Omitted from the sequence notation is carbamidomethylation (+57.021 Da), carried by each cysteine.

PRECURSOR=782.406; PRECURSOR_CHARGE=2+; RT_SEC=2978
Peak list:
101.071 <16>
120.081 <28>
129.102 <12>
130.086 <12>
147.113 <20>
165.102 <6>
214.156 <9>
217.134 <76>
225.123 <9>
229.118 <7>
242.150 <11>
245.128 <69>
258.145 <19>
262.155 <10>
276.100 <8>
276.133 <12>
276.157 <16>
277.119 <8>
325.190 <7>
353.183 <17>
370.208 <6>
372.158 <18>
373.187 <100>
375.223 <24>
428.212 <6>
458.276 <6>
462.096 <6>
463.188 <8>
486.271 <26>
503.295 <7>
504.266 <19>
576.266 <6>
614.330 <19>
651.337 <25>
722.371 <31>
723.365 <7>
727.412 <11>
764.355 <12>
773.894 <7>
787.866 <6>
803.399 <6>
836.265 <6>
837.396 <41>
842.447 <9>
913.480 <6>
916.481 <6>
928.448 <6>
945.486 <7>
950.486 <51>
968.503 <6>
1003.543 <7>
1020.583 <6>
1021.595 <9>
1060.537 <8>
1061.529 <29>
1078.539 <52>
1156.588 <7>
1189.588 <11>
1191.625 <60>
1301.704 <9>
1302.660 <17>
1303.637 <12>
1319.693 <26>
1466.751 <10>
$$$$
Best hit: PFQLQLDAFEVEK
Estimated confidence: 0.99
Chemical formula: C73H110N16O22
Calculated mass: 1562.7981 Da
Backbone bonds with an ion: 12 of 12
Annotated peaks: {"y1": 147.113, "y2": 276.157, "y3": 375.223, "y4": 504.266, "y5": 651.337, "y6": 722.371, "y7": 837.396, "y8": 950.486, "y9": 1078.539, "y10": 1191.625, "y11": 1319.693, "y12": 1466.751, "b2": 245.128, "b3": 373.187, "b4": 486.271, "b5": 614.330, "b6": 727.412, "b7": 842.447, "b8": 913.480, "b9": 1060.537, "b10": 1189.588, "y1-H2O": 129.102, "y1-NH3": 130.086, "y2-H2O": 258.145, "y11-NH3": 1302.660, "a2": 217.134, "a4": 458.276, "precursor-NH3²⁺": 773.894, "QL-CO internal": 214.156, "LD internal": 229.118, "QL internal": 242.150, "FQ internal": 276.133, "FE internal": 277.119, "QLQ internal": 370.208, "QLDA internal": 428.212, "imm(Q)": 101.071, "imm(F)": 120.081}

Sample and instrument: MS/MS fragmentation: HCD. Source: synthetic peptides.